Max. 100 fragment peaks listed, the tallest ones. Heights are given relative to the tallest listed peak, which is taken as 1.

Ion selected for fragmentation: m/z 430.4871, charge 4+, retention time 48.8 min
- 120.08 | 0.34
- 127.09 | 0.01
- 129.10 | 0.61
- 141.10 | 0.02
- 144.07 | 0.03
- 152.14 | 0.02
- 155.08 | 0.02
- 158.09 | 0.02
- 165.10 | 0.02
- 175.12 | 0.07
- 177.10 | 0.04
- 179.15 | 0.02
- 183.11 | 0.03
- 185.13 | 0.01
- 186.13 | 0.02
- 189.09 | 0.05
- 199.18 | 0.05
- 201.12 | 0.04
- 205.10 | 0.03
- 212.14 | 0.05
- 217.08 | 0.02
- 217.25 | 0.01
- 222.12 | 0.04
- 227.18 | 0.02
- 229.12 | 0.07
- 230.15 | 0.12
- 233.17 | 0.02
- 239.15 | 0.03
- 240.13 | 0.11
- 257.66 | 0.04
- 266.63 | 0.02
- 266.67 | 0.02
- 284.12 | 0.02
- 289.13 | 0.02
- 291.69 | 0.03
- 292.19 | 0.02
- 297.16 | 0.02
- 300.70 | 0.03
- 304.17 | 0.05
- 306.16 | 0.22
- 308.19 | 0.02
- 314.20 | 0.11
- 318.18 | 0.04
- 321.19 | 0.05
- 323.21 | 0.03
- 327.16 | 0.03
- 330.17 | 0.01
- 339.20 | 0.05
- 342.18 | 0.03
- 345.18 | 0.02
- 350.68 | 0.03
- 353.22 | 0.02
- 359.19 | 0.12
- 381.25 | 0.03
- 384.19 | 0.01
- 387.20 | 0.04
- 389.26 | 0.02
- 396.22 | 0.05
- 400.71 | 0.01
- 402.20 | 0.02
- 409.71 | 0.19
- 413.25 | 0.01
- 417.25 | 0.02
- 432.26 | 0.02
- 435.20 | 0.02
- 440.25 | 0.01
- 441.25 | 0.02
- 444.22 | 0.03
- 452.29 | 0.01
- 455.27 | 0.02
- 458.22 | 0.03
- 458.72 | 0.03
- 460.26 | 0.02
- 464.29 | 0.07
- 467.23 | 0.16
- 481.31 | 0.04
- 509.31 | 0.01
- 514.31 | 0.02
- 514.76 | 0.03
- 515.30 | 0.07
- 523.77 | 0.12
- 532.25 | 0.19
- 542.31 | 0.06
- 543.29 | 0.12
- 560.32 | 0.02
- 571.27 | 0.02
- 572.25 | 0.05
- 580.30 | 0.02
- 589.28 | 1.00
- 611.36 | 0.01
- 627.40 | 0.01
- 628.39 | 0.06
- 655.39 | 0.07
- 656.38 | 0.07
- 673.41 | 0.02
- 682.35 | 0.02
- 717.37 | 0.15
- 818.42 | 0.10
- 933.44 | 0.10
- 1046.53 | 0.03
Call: QKVGFLLDTKGPEMR
ID confidence: 99%
PTMs: none | Molecular formula: C76H127N21O22S | Theoretical neutral mass: 1717.9185 Da | Precursor error: +0.4 ppm | Intensity explained: 72% | Cleavages seen: 12 of 14 | Protein match: Pyruvate kinase (pyk, A0AAX1K3G1) | Organism: Streptococcus mutans
Ions assigned:
589.28 y5
120.08 b2-18(2+)
306.16 y2
532.25 y4
409.71 y7(2+)
467.23 y8(2+)
717.37 y6
543.29 b5-17
359.19 y6(2+)
523.77 y9(2+)
230.15 int TK
240.13 b2-17
818.42 y7
933.44 y8
175.12 y1
656.38 b6-17
655.39 b6-18
229.12 int LD
542.31 b5-18
212.14 int TK-18
304.17 int VGF
572.25 y5-17
199.18 int LL-28
189.09 int DT-28
339.20 b3-17
396.22 b4-17
177.10 int GF-28
318.18 int GFL
201.12 int LD-28
350.68 y6-17(2+)
458.72 y8-17(2+)
205.10 int GF
458.22 y8-18(2+)
1046.53 y9
239.15 b2-18
327.16 int DTK-18
514.76 y9-18(2+)
560.32 b5
417.25 int VGFL
266.63 y4(2+)
435.20 y3
217.08 int DT
284.12 int GPE
186.13 int KG
580.30 y10(2+)
673.41 b6
289.13 y2-17
402.20 int DTKG
682.35 y12(2+)
158.09 y1-17
571.27 y5-18
155.08 int GP
432.26 int KVGF
345.18 int DTK
227.18 int LL
127.09 int GP-28
400.71 y7-18(2+)
330.17 int LDT
413.25 b4

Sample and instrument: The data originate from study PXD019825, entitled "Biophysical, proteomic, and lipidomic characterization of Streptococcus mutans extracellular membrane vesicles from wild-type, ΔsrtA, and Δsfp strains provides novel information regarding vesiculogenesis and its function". Source species: Streptococcus mutans serotype C. Conditions of this sample: material: cytoplasmic membrane; medium: Terleckyj defined medium; genotype: wild type. Proteins were proteolysed with trypsin. The instrument used was Q Exactive HF.